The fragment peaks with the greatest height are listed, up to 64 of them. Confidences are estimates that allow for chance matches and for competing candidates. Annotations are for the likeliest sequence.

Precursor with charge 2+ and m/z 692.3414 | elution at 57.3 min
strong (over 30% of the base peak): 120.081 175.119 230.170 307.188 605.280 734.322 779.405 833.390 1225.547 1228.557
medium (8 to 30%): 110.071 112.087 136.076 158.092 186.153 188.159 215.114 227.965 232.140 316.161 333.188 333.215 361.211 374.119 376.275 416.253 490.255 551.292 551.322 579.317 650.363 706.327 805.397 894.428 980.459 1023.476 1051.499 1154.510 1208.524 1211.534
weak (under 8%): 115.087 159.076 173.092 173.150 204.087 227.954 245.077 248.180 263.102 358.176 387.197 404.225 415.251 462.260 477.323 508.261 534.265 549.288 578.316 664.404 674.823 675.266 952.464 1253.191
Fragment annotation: {"immonium R-NH3": 112.087, "immonium F": 120.081, "y1-NH3+": 158.092, "internal TG": 159.076, "internal AT": 173.092, "y1+": 175.119, "y2-NH3+": 215.114, "cleaved tag": 230.170, "y2+": 232.140, "internal ED": 245.077, "y3-NH3+": 316.161, "y3+": 333.188, "a1+": 333.215, "b1+": 361.211, "internal EDE": 374.119, "y4-NH3+": 387.197, "y4+": 404.225, "a2+": 462.260, "b2+": 490.255, "y5-NH3+": 534.265, "y5+": 551.292, "b3+": 605.280, "y6+": 650.363, "a4+": 706.327, "b4+": 734.322, "y7+": 779.405, "a5+": 805.397, "b5+": 833.390, "y8+": 894.428, "a6+": 952.464, "b6+": 980.459, "y9+": 1023.476, "b7+": 1051.499}
Possible sequences:
- [TMT6plex]-MEDEVFATGR (confidence 0.99)
Elemental formula: C56[13C]4H95N14[15N]O20S
Precursor error: -1.5 ppm
Intensity explained: 67%
Cleavages seen: 9 of 9
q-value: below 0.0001
Protein match: Ribosomal RNA processing protein 1 homolog (Nnp-1, Q9VJZ7)
Precursor neutral mass: 1382.668 Da

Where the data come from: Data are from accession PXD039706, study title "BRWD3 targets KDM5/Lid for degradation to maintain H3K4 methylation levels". The sample was taken from Drosophila melanogaster. Conditions of this sample: material: embryos; time: 18-24 h after egg laying; extract: anti-HA immunoprecipitation; mixed conditions: BRWD3-HA IP and Oregon-R control IP, 3 replicates each. Digested with trypsin. Instrument used: Orbitrap Fusion. Fragmentation used: HCD.